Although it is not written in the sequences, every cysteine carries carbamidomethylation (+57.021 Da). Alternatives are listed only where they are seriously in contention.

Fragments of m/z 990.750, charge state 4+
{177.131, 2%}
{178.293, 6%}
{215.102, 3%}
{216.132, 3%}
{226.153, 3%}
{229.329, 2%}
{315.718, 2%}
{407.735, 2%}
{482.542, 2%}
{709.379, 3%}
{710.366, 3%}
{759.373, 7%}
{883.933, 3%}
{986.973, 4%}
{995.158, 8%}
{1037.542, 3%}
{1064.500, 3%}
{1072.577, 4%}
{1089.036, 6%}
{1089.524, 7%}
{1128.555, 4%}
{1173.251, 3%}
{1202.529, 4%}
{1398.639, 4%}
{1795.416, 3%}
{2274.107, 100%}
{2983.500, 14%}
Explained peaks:
1202.529 → y10
1398.639 → y12 +PV
1089.036 → y21 2+
2274.107 → y22 +P
1037.542 → y30 3+
215.102 → b2 +DV
2983.500 → b30
995.158 → b30 3+
1128.555 → y22-H2O 2+
883.933 → b17-NH3 2+
216.132 → int SK
226.153 → int KP
Sequence: DVNDTASFKPPEVASKPPGASLAGPKPVPQSQFSEHDK
Conf.: possible
Alternative assignments: nothing close

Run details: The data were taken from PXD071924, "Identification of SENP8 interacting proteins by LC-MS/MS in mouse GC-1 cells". The sample derives from Mus musculus. The sample: strain: GC-1 spermatogonial cell line; material: cell lysate; extract: anti-Flag immunoprecipitation, in-gel digest. Enzyme: trypsin. The measurements were made on Orbitrap Fusion Lumos. Processing: isotope clusters collapsed and converted to charge 1; other peaks left as measured.